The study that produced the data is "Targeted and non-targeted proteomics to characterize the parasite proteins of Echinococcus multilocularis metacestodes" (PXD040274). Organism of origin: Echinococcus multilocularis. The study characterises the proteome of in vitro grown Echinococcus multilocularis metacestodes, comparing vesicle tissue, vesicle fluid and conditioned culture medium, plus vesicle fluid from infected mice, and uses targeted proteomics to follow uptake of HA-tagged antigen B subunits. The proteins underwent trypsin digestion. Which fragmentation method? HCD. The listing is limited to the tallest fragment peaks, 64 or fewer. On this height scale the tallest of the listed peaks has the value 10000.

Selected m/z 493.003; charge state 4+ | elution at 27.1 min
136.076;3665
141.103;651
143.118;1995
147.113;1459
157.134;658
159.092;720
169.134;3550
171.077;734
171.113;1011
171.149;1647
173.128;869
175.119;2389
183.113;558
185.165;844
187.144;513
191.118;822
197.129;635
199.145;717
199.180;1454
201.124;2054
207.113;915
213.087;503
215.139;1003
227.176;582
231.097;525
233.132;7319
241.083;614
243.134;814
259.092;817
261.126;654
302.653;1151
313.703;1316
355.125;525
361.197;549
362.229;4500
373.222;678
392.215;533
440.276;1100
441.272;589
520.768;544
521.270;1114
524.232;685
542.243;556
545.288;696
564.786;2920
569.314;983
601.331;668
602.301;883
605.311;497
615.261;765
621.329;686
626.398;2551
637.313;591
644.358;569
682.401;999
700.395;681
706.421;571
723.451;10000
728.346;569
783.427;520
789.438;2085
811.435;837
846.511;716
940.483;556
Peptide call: LEEENLLSTEELEHRK [high]
Mods: none | Formula: C83H137N23O32 | Share of listed intensity explained: 16% | Source protein: Tetratricopeptide repeat protein 1 (EmuJ_001097000, A0A068YF73) | Protein positions: 75-90 | Species: Echinococcus multilocularis | Neutral mass: 1967.983 Da
Peak annotations: y1 at 147.113, y3 at 440.276, y4 at 569.314, y5 at 682.401, y6 at 811.435, y7 at 940.483, y8++ at 521.270, y9++ at 564.786, y10++ at 621.329, b2 at 243.134, b5 at 615.261, b6 at 728.346, a2 at 215.139